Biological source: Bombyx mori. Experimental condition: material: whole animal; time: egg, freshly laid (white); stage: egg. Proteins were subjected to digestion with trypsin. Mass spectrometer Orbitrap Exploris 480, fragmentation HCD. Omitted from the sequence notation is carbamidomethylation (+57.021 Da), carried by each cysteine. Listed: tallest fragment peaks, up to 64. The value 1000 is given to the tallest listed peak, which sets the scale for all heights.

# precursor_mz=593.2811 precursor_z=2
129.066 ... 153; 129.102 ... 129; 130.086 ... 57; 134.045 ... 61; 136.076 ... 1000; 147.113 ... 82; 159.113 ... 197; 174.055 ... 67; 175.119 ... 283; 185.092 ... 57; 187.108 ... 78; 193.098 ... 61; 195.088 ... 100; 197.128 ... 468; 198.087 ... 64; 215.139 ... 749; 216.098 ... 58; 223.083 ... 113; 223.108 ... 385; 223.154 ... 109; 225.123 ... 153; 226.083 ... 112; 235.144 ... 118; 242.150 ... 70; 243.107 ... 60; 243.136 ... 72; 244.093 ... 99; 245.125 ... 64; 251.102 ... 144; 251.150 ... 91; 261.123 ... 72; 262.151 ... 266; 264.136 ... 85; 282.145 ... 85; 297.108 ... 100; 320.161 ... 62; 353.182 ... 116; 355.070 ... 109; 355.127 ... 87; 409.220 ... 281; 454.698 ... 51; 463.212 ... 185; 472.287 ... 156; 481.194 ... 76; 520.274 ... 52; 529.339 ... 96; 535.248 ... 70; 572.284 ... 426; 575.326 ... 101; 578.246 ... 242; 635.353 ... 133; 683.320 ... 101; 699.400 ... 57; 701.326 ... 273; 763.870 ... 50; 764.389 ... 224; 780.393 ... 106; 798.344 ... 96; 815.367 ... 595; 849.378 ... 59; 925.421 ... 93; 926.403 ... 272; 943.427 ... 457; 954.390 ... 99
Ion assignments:
y1+	175.119
y2+	262.151
y3+	409.220
y4+	572.284
y5+	701.326
y6+	815.367
y7+	943.427
b2+	243.136
y2-NH3+	245.125
y5-H2O+	683.320
y6-NH3+	798.344
y7-H2O+	925.421
y7-NH3+	926.403
y7-H2O++	463.212
b2-H2O+	225.123
b3-H2O+	353.182
a2+	215.139
int. NE-CO	216.098
int. NE-H2O	226.083
int. IQ	242.150
int. QN	243.107
int. NE	244.093
immonium Y	136.076
Candidate: EIQNEYFSR
Conf.: firm, 99%
Lower-ranked matches: nothing close
Modifications: none | Error: +1.2 ppm | Matched intensity: 56% | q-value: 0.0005 | Observed mass: 1184.548 Da